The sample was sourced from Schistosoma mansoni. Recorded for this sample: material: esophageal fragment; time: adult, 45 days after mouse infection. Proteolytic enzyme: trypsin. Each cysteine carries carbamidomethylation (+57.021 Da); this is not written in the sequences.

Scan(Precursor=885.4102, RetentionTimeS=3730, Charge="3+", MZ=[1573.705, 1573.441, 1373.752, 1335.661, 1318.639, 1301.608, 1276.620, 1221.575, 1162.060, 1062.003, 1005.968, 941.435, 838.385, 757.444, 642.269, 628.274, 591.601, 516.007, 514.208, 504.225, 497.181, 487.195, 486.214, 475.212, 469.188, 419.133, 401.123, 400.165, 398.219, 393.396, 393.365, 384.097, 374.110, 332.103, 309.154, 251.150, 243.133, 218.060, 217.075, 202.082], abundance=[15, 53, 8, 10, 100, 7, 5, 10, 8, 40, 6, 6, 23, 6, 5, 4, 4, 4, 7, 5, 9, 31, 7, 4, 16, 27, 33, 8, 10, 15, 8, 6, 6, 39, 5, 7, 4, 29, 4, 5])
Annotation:
* 1318.639 = y11-NH3
* 1062.003 = y17^2
* 332.103 = b3
* 401.123 = b4-H2O
* 218.060 = b2
* 419.133 = b4
* 838.385 = y7
* 1335.661 = y11
* 1221.575 = y10-NH3
* 1162.060 = y19^2
* 514.208 = b5-H2O
* 202.082 = int. NS
* 642.269 = y5
* 628.274 = b6-NH3
* 243.133 = int. LE
Proposed sequence: CGNSILEEETWPPFRPVGYCSR
Estimated confidence: highly likely
Other contenders: -
Mods: only the fixed ones
Chemical formula: C116H172N32O36S2
Calculated mass: 2653.2053 Da
Precursor mass error: +1.3 ppm
Bonds covered: 7 of 21
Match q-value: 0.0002
Protein: LLGL domain-containing protein (A0A5K4FD99)
Location: 638-659
Protein's organism: Schistosoma mansoni
Residues whose order the peaks leave open: C1-G2, L6-W11, P12-R15, P16-V17, G18-R22